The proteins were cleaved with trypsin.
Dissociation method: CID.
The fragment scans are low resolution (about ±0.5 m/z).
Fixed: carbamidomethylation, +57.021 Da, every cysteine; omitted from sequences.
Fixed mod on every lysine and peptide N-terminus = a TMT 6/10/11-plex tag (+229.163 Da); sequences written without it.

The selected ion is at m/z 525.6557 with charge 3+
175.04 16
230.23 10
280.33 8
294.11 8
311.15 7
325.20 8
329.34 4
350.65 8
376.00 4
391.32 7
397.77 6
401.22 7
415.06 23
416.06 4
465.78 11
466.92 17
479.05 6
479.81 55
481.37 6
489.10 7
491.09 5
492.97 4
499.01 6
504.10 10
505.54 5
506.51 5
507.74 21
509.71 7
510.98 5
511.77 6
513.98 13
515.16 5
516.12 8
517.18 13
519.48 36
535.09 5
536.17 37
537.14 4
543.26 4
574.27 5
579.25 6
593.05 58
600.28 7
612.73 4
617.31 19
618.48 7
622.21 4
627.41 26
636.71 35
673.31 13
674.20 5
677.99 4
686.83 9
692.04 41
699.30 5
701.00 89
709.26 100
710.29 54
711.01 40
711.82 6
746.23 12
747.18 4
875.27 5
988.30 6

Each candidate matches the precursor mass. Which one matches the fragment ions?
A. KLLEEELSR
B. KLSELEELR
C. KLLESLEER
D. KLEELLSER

The answer is D, KLEELLSER.

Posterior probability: 99%
Identified fragments: [(175.04, "y_1"), (391.32, "y_3"), (415.06, "b_3 2+"), (479.81, "b_4 2+"), (504.10, "y_4"), (519.48, "precursor-H2O 3+"), (536.17, "b_5 2+"), (593.05, "b_6 2+"), (617.31, "y_5"), (618.48, "y_5 M+1"), (627.41, "b_7-H2O 2+"), (636.71, "b_7 2+"), (692.04, "b_8-H2O 2+"), (701.00, "b_8 2+"), (746.23, "y_6"), (747.18, "y_6 M+1"), (875.27, "y_7")]